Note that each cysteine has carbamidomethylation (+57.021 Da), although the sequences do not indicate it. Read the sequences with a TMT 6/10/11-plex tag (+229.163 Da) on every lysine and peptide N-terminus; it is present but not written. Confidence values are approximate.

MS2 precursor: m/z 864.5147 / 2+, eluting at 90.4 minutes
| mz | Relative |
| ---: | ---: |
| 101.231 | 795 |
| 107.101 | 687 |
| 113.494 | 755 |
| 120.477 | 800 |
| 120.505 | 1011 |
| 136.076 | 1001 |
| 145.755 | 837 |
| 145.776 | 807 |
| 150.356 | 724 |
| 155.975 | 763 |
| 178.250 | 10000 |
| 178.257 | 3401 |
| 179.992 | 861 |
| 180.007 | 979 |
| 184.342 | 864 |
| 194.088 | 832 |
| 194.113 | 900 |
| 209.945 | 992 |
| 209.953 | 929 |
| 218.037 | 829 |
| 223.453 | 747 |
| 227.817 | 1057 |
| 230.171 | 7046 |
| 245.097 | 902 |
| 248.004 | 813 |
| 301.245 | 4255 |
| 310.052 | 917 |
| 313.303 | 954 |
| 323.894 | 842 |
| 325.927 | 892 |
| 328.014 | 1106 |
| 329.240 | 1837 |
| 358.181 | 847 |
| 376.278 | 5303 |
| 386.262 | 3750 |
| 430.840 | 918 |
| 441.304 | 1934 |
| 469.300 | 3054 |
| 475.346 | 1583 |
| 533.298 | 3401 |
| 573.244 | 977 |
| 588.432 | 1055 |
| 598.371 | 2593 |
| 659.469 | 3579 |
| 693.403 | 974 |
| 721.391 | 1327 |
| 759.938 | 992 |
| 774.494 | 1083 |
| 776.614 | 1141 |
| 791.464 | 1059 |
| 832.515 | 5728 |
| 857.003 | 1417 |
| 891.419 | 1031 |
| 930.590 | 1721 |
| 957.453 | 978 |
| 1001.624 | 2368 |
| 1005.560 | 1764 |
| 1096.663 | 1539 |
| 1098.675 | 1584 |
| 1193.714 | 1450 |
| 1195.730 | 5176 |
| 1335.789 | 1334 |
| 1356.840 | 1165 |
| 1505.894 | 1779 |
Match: VGM(+15.99)PPAGVDALVK
Probability correct: 0.99
PTMs: oxidation on M3
Calculated mass: 1727.0057 Da
Error: +5.3 ppm
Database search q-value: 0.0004
From protein: Alanine dehydrogenase (Dhaf_2068, B8FRW7)
Protein positions: 16-28
Observed mass: 1727.015 Da
Order not fixed by the main ion series: G7-V8
Fragment ions: 230.171 -> cleaved tag, 301.245 -> a1, 329.240 -> b1, 376.278 -> y1, 386.262 -> b2, 469.300 -> b3-CH4SO, 475.346 -> y2, 533.298 -> b3, 588.432 -> y3, 598.371 -> y10++, 659.469 -> y4, 774.494 -> y5, 791.464 -> b7-CH4SO, 832.515 -> prec-CH4SO++, 930.590 -> y7, 1001.624 -> y8, 1005.560 -> b9-CH4SO, 1098.675 -> y9, 1195.730 -> y10, 1335.789 -> y12-CH4SO

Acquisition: The sample was obtained from Desulfitobacterium hafniense DCB-2. Conditions of this sample: strain: DCB-2; material: cells; extract: OFF-Gel peptide fraction; fraction: 04. The digestion used trypsin. Mass spectrometer: Orbitrap Fusion Lumos. Fragmentation method: HCD.